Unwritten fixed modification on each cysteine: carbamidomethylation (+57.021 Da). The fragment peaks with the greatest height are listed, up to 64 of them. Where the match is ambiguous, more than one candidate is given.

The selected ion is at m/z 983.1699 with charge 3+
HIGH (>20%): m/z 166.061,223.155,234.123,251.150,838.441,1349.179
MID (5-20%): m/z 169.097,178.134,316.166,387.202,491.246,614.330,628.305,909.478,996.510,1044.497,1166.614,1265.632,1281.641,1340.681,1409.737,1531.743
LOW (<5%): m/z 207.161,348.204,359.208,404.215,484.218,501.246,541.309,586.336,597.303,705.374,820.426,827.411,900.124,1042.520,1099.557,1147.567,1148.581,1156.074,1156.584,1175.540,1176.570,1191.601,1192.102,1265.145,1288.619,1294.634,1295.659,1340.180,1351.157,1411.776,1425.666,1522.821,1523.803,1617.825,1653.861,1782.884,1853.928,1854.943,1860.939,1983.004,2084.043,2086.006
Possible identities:
  LHPAFANLTEAEMIKDGLSAPLHSGAEK (prob. 99%)
Modified residues: none
Precursor mass error: -1.0 ppm
Cleavages seen: 18 of 27
Order not shown by the fragments: L1-H2, N7-L8, T9-E10, A11-E12, G17-L18, P21-L22, G25-K28
Identified fragments: 404.215 y(4) | 491.246 y(5) | 628.305 y(6) | 838.441 y(8) | 909.478 y(9) | 996.510 y(10) | 1166.614 y(12) | 1281.641 y(13) | 1409.737 y(14) | 705.374 y(14)(2+) | 1522.821 y(15) | 1653.861 y(16) | 1853.928 y(18) | 2084.043 y(20) | 1042.520 y(20)(2+) | 1156.074 y(22)(2+) | 1191.601 y(23)(2+) | 1265.145 y(24)(2+) | 1349.179 y(26)(2+) | 251.150 b(2) | 348.204 b(3) | 1294.634 b(12) | 820.426 y(8)-18 | 1340.180 y(26)-18(2+) | 1148.581 b(11)-17 | 223.155 a(2) | 169.097 internal-PA | 316.166 internal-PAF | 387.202 internal-PAFA | 501.246 internal-PAFAN | 614.330 internal-PAFANL | 1156.584 y(22)(2+)+i | 1192.102 y(23)(2+)+i | 1340.681 y(26)-18(2+)+i | 1854.943 y(18)+i

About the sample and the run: Species in the dataset: Alteromonas macleodii and Ruegeria pomeroyi DSS-3. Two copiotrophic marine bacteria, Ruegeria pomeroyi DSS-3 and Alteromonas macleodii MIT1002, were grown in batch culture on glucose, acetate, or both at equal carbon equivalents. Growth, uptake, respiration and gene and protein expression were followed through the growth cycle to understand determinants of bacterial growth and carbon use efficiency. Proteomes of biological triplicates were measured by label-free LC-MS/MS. Conditions of this sample: strain: DSS-3; material: cells; medium: glucose + acetate. Digestion was done with trypsin. Instrument | Orbitrap Fusion.